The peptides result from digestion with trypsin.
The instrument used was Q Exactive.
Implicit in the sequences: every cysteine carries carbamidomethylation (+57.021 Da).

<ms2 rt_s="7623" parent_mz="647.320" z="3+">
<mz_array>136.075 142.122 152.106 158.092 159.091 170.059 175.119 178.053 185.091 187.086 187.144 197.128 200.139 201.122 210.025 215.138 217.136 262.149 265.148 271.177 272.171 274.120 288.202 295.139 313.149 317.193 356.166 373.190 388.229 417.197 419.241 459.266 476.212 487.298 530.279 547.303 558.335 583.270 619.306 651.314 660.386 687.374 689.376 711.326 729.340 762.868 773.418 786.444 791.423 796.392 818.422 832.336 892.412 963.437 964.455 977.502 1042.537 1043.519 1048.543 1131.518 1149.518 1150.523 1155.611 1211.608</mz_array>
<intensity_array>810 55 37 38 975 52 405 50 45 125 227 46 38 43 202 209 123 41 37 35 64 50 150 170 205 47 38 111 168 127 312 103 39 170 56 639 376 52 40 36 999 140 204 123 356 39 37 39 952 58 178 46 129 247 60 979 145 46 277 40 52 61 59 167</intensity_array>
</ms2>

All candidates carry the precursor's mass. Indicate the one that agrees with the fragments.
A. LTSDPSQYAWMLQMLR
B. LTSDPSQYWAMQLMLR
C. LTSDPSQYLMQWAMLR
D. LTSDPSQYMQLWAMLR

Option A: LTSDPSQYAWMLQMLR. b and y ions that find a matching peak: 15 for A, 12 for B, 9 for C and 9 for D.

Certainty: very high, 99%
Matched peaks: 136.075 imm. Y | 158.092 y(1)-NH3 | 159.091 imm. W | 175.119 y(1) | 185.091 internal PS | 187.144 a(2) | 197.128 b(2)-H2O | 215.138 b(2) | 271.177 y(2)-NH3 | 288.202 y(2) | 295.139 internal PSQ-H2O | 313.149 internal PSQ | 373.190 internal MLQ | 417.197 b(4) | 419.241 y(3) | 476.212 internal PSQY | 530.279 y(4)-NH3 | 547.303 y(4) | 583.270 b(6)-H2O | 660.386 y(5) | 711.326 b(7)-H2O | 729.340 b(7) | 791.423 y(6) | 892.412 b(8) | 963.437 b(9) | 977.502 y(7) | 1048.543 y(8) | 1131.518 b(10)-H2O | 1149.518 b(10) | 1150.523 b(10) iso1 | 1211.608 y(9)